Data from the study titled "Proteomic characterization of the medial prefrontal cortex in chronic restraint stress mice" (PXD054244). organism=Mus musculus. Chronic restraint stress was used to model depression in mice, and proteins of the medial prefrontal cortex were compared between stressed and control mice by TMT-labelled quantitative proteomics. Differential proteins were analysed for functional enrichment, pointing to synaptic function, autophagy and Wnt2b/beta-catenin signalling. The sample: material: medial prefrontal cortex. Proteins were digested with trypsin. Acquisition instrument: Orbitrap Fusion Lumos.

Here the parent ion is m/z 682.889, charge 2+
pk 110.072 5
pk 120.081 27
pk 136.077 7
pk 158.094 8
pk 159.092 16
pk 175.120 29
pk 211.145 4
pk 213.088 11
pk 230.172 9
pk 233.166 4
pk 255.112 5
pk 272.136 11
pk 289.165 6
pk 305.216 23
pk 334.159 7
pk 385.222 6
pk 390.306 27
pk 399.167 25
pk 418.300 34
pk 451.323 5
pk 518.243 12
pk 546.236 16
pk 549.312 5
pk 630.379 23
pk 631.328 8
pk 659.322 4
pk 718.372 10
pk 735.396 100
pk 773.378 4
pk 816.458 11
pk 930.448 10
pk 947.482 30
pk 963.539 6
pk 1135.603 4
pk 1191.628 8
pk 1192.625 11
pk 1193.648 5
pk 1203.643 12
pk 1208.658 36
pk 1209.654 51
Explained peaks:
- imm. F, 120.081
- y1-NH3, 158.094
- imm. W, 159.092
- y1, 175.120
- internal PD, 213.088
- y2-NH3, 272.136
- y2, 289.165
- whole tag, 305.216
- internal WF, 334.159
- y3-NH3, 385.222
- a1, 390.306
- internal PDW, 399.167
- b1, 418.300
- internal PDWF, 546.236
- y4, 549.312
- b3, 630.379
- internal PDWFL, 659.322
- y5-NH3, 718.372
- y5, 735.396
- b4, 816.458
- y7-NH3, 930.448
- y7, 947.482
- b5, 963.539
Putative peptide: [TMTpro]-IPDWFLNR - high
Calculated mass: 1363.7573 Da | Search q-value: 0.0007 | Measured neutral mass: 1363.763 Da | Residues whose order the peaks leave open: P2-D3